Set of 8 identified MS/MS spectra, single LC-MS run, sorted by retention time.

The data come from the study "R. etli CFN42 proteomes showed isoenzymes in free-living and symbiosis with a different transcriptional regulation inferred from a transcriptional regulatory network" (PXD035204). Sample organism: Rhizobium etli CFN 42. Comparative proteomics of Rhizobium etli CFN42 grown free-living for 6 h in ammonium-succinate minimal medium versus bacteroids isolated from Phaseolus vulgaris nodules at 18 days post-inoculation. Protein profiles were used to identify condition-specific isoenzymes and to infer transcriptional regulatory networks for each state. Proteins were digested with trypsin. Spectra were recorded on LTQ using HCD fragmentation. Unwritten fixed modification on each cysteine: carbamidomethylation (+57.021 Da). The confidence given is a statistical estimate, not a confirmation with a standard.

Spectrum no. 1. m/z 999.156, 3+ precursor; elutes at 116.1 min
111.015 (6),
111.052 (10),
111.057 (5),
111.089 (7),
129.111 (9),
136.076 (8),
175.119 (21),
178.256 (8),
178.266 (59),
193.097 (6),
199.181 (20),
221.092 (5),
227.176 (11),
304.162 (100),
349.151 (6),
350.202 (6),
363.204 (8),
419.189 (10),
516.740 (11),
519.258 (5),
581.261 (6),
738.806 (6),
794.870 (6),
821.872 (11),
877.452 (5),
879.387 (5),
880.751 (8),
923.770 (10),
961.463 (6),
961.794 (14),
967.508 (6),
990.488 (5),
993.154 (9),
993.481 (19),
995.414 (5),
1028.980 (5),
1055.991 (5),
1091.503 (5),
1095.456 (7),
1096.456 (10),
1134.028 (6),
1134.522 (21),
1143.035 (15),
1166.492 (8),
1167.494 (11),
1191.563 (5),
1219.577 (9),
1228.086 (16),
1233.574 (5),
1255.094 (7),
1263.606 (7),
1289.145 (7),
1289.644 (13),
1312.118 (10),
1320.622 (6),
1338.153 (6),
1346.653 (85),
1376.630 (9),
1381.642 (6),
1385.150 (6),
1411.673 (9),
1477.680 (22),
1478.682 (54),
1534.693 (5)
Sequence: LLENAGISAAWARPPSAEEVNERDDER [90%]
Matched intensity: 58% | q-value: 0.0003 | Protein match: ATP-dependent RNA helicase protein (deaD, Q2K875) | Species: Rhizobium etli | Stretches of unproven order: G6-I7, S8-R13, P14-E18, V20-D24
Ion assignments: y(1) at 175.119, y(2) at 304.162, y(3) at 419.189, y(8)^2+ at 516.740, y(9)^2+ at 581.261, y(14)^2+ at 821.872, y(20)^2+ at 1143.035, y(22)^2+ at 1228.086, y(23)^2+ at 1263.606, y(24)^2+ at 1320.622, y(24)^3+ at 880.751, y(25)^2+ at 1385.150, y(25)^3+ at 923.770, y(26)^3+ at 961.463, b(2) at 227.176, b(24)^2+ at 1289.145, b(25)^2+ at 1346.653, y(20)-H2O^2+ at 1134.028, y(20)-NH3^2+ at 1134.522, y(22)-NH3^2+ at 1219.577, y(23)-NH3^2+ at 1255.094, y(24)-NH3^2+ at 1312.118, y(25)-NH3^2+ at 1376.630, b(25)-NH3^2+ at 1338.153, a(2) at 199.181, precursor-H2O^3+ at 993.154, precursor-NH3^3+ at 993.481, y(26)^3+ M+1 at 961.794, b(24)^2+ M+1 at 1289.644

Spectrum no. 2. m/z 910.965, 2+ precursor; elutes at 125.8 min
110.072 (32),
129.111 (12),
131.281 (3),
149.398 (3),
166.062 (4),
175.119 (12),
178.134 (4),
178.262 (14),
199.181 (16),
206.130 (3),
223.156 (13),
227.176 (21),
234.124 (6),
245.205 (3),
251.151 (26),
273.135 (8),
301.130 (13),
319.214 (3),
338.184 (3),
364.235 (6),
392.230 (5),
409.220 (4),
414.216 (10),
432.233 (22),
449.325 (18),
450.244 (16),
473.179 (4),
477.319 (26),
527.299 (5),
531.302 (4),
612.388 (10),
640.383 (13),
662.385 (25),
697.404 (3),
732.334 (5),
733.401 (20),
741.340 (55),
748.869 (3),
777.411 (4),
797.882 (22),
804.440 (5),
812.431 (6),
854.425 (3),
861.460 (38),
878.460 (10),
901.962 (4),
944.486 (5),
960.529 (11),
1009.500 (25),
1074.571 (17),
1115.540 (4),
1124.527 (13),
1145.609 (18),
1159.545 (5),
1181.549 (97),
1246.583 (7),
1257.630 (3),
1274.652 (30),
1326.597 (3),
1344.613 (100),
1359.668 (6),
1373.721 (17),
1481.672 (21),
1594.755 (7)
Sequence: LILHYGDMTDSSSLIR [99%]
Matched intensity: 69% | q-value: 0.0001 | Protein match: GDP-mannose 4,6-dehydratase (noeL1, Q2KC60) | Species: Rhizobium etli | Stretches of unproven order: S12-I15
Ion assignments: y(1) at 175.119, y(6) at 662.385, y(7) at 777.411, y(8) at 878.460, y(9) at 1009.500, y(10) at 1124.527, y(11) at 1181.549, y(12) at 1344.613, y(13) at 1481.672, y(13)^2+ at 741.340, y(14) at 1594.755, y(14)^2+ at 797.882, y(15)^2+ at 854.425, b(2) at 227.176, b(4) at 477.319, b(5) at 640.383, b(6) at 697.404, b(7) at 812.431, b(10) at 1159.545, b(11) at 1246.583, y(12)-H2O at 1326.597, y(13)-H2O^2+ at 732.334, a(2) at 199.181, a(4) at 449.325, a(5) at 612.388, precursor-H2O^2+ at 901.962, internal-LH-CO at 223.156, internal-LH at 251.151, internal-HY-CO at 273.135, internal-HY at 301.130, internal-ILH at 364.235, internal-LHY at 414.216, internal-HYGD at 473.179, internal-ILHY at 527.299, immonium H at 110.072

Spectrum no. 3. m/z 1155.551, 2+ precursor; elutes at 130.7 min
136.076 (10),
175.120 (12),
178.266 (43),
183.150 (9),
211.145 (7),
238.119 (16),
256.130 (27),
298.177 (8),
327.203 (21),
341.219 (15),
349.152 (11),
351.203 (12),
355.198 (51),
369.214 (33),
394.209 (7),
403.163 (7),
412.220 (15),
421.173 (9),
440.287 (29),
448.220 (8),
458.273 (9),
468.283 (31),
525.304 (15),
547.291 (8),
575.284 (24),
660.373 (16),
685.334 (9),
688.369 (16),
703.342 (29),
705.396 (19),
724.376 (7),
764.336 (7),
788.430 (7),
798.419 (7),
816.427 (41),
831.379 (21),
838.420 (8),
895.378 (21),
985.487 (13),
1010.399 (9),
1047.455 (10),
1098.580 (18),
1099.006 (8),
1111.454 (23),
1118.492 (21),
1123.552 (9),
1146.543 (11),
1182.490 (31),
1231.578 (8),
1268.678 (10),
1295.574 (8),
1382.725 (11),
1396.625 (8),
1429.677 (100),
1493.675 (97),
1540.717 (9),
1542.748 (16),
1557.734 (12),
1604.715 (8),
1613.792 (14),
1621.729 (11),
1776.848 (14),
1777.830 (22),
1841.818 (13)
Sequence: EAYGIYACNGILFNHESPVR [90%]
Matched intensity: 15% | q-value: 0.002 | Protein match: GDP-mannose 4,6-dehydratase (noeL1, Q2KC60) | Species: Rhizobium etli | Stretches of unproven order: E1-G4, G10-I11, H15-E16, S17-V19
Ion assignments: y(1) at 175.120, y(4) at 458.273, y(6) at 724.376, y(7) at 838.420, y(8) at 985.487, y(9) at 1098.580, y(11) at 1268.678, y(12) at 1382.725, y(13) at 1542.748, y(14) at 1613.792, y(15) at 1776.848, b(4) at 421.173, b(4)-H2O at 403.163, precursor-H2O^2+ at 1146.543, immonium Y at 136.076
Probably mixed in: IPSAVGYQPTLATDMGQM(+15.99)QER/2 at m/z 1155.05, with b(2) at 211.145, b(3) at 298.177, b(4) at 369.214, b(5) at 468.283, b(6) at 525.304, b(7) at 688.369, y(6) at 764.336, b(8) at 816.427, y(7) at 895.378, y(9) at 1111.454, y(10) at 1182.490, y(11) at 1295.574, y(12) at 1396.625, y(13) at 1493.675, y(14) at 1621.729, y(16) at 1841.818

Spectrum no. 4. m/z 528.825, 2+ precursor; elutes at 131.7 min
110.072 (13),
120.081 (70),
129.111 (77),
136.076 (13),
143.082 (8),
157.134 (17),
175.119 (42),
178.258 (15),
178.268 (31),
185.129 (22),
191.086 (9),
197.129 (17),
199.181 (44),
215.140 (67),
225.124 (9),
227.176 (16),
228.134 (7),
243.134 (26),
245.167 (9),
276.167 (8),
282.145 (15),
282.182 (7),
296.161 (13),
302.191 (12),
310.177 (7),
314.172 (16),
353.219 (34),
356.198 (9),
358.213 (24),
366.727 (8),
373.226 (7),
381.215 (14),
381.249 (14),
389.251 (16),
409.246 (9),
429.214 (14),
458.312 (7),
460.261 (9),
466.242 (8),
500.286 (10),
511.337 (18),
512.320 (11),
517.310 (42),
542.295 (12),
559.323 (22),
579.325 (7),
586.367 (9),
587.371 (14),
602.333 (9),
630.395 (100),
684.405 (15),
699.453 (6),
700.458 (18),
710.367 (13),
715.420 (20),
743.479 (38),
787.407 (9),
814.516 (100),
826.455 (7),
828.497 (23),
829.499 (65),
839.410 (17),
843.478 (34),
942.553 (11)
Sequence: EIAILQLTR [99%]
Matched intensity: 36% | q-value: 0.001 | Protein match: sn-glycerol-3-phosphate-binding periplasmic protein UgpB (ugpBch1, Q2K6L4) | Species: Rhizobium etli | Stretches of unproven order: E1-I2
Ion assignments: y(1) at 175.119, y(2) at 276.167, y(3) at 389.251, y(4) at 517.310, y(5) at 630.395, y(6) at 743.479, y(7) at 814.516, b(2) at 243.134, b(3) at 314.172, y(4)-NH3 at 500.286, b(2)-H2O at 225.124, b(3)-H2O at 296.161, b(4)-H2O at 409.246, a(2) at 215.140
Probably mixed in: LIEIQALVR/2 at m/z 527.84, with b(2) at 227.176, y(4) at 458.312, y(5) at 586.367, y(6) at 699.453, y(7) at 828.497

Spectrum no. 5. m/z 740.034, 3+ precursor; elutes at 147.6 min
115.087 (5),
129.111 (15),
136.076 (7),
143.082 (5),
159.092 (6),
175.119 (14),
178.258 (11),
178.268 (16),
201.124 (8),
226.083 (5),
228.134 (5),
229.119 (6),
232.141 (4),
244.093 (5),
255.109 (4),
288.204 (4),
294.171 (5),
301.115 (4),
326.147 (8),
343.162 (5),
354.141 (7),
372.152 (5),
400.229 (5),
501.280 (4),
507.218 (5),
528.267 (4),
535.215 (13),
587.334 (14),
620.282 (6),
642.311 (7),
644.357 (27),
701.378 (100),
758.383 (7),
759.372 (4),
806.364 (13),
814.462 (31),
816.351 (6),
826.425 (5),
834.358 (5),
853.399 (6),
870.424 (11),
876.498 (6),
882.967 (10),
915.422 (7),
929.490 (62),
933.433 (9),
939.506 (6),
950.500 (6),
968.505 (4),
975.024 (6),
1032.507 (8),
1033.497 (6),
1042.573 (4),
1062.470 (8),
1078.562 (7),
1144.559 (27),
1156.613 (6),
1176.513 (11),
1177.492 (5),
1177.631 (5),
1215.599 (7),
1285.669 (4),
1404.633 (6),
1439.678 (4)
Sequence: AAGGDYPTTVENIDIGGPAMIR [99%]
Matched intensity: 67% | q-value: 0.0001 | Protein match: Bifunctional purine biosynthesis protein PurH (purH, Q2K2T6) | Species: Rhizobium etli | Stretches of unproven order: G3-D5, P7-T9, P18-M20
Ion assignments: y(1) at 175.119, y(2) at 288.204, y(5) at 587.334, y(5)^2+ at 294.171, y(6) at 644.357, y(7) at 701.378, y(8) at 814.462, y(9) at 929.490, y(10) at 1042.573, y(11) at 1156.613, y(12) at 1285.669, b(2) at 143.082, b(5) at 372.152, b(6) at 535.215, b(9) at 834.358, b(10) at 933.433, b(11) at 1062.470, b(12) at 1176.513, b(14) at 1404.633, b(5)-H2O at 354.141, b(9)-H2O at 816.351, b(10)-H2O at 915.422, a(2) at 115.087, a(6) at 507.218, a(9) at 806.364, internal-TV at 201.124, internal-EN-H2O at 226.083, internal-NI at 228.134, internal-VE at 229.119, internal-EN at 244.093, internal-AGGD at 301.115, internal-VEN at 343.162, internal-PTTVE at 528.267, internal-PTTVEN at 642.311, immonium Y at 136.076

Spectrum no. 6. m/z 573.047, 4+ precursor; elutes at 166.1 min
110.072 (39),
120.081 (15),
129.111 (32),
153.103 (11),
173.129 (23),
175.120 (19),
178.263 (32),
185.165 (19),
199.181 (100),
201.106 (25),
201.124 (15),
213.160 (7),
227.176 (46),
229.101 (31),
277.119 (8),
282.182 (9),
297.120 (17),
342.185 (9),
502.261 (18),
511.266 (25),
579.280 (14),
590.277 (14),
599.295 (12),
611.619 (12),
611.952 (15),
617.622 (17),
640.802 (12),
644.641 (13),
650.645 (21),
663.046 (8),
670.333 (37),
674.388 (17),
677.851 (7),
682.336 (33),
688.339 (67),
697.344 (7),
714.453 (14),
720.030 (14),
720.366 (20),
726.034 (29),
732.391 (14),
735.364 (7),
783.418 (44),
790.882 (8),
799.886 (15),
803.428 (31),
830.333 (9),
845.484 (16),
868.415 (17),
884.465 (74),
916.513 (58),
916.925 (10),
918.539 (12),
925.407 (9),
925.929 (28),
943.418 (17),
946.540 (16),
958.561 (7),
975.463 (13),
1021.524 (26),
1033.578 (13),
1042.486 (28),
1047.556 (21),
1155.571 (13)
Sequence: ILLVDHEDSFVHTLANYFR [99%]
Matched intensity: 53% | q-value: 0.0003 | Protein match: Anthranilate synthase (trpE, Q2K5P4) | Species: Rhizobium etli | Stretches of unproven order: S9-V11, N16-F18
Ion assignments: y(1) at 175.120, y(4) at 599.295, y(5) at 670.333, y(6) at 783.418, y(7) at 884.465, y(8) at 1021.524, y(8)^2+ at 511.266, y(11)^2+ at 677.851, y(12)^2+ at 735.364, y(13)^2+ at 799.886, y(14)^2+ at 868.415, y(14)^3+ at 579.280, y(15)^2+ at 925.929, y(15)^3+ at 617.622, y(16)^2+ at 975.463, y(16)^3+ at 650.645, y(17)^3+ at 688.339, y(18)^3+ at 726.034, b(2) at 227.176, y(8)-H2O^2+ at 502.261, y(13)-H2O^2+ at 790.882, y(15)-H2O^2+ at 916.925, a(2) at 199.181, internal-LV-CO at 185.165, internal-LV at 213.160, immonium H at 110.072, immonium F at 120.081

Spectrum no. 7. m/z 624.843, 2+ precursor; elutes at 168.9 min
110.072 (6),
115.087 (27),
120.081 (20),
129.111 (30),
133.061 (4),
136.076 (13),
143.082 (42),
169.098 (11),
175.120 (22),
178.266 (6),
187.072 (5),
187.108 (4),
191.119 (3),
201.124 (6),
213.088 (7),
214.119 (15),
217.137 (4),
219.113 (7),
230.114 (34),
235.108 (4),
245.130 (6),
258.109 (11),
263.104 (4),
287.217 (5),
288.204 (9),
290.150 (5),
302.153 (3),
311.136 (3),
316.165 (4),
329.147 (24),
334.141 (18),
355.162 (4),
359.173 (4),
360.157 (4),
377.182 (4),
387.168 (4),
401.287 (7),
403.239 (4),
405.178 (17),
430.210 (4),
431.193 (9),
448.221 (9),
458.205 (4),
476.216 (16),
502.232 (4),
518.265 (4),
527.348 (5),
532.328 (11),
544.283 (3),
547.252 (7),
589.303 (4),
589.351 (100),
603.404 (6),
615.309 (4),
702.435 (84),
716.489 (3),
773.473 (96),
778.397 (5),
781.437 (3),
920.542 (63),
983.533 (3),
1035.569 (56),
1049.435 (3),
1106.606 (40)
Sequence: AAADFALGMLLR [99%]
Matched intensity: 76% | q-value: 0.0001 | Protein match: Probable cytosol aminopeptidase (pepA, Q2KA77) | Species: Rhizobium etli | Stretches of unproven order: none
Ion assignments: y(1) at 175.120, y(2) at 288.204, y(3) at 401.287, y(4) at 532.328, y(5) at 589.351, y(6) at 702.435, y(7) at 773.473, y(8) at 920.542, y(9) at 1035.569, y(10) at 1106.606, b(2) at 143.082, b(3) at 214.119, b(4) at 329.147, b(5) at 476.216, b(6) at 547.252, b(4)-H2O at 311.136, b(5)-H2O at 458.205, a(2) at 115.087, a(5) at 448.221, internal-AD at 187.072, internal-FA-CO at 191.119, internal-FA at 219.113, internal-DF-CO at 235.108, internal-AAD at 258.109, internal-DF at 263.104, internal-LGM at 302.153, internal-ADF at 334.141, internal-AADF at 405.178, immonium F at 120.081

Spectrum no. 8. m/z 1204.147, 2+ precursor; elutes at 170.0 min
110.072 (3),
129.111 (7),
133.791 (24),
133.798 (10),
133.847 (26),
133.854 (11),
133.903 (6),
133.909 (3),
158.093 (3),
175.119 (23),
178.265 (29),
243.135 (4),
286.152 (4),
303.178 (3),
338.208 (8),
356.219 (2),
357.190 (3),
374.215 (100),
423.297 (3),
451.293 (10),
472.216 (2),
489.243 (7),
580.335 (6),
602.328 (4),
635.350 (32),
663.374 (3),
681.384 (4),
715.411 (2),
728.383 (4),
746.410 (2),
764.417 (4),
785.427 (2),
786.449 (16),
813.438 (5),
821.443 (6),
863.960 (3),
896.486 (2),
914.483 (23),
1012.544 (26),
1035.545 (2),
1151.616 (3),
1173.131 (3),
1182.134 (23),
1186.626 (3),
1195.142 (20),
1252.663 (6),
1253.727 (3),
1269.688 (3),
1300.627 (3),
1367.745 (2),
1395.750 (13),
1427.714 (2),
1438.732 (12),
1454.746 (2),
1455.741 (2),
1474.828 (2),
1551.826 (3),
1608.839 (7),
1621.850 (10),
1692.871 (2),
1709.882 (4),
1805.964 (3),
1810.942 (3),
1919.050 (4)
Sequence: (-17.03)-QILLETTGLGETRPEAIIDAQR [99%]
Matched intensity: 70% | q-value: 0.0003 | Protein match: Methanol dehydrogenase regulator MoxR-like protein (RHE_CH03052, Q2K5R7) | Species: Rhizobium etli | Stretches of unproven order: Q1-L3, G8-L9, G10-E11, T12-R13, P14-E15
Ion assignments: y(1) at 175.119, y(2) at 303.178, y(3) at 374.215, y(4) at 489.243, y(5) at 602.328, y(6) at 715.411, y(7) at 786.449, y(9) at 1012.544, y(11) at 1269.688, y(11)^2+ at 635.350, y(13)^2+ at 728.383, y(15)^2+ at 813.438, y(16)^2+ at 863.960, y(17)^2+ at 914.483, y(19)^2+ at 1035.545, b(3) at 338.208, b(4) at 451.293, b(5) at 580.335, b(6) at 681.384, b(13) at 1395.750, b(15) at 1621.850, b(16) at 1692.871, b(17) at 1805.964, b(18) at 1919.050, y(1)-NH3 at 158.093, y(2)-NH3 at 286.152, y(3)-NH3 at 357.190, y(4)-NH3 at 472.216, y(10)-NH3 at 1151.616, y(11)-NH3 at 1252.663, y(13)-NH3 at 1438.732, y(14)-NH3 at 1551.826, y(15)-NH3 at 1608.839, y(16)-NH3 at 1709.882, y(17)-NH3 at 1810.942, b(6)-H2O at 663.374, b(7)-H2O at 764.417, b(8)-H2O at 821.443, a(4) at 423.297, precursor-H2O^2+ at 1195.142, internal-LE at 243.135, internal-LLE at 356.219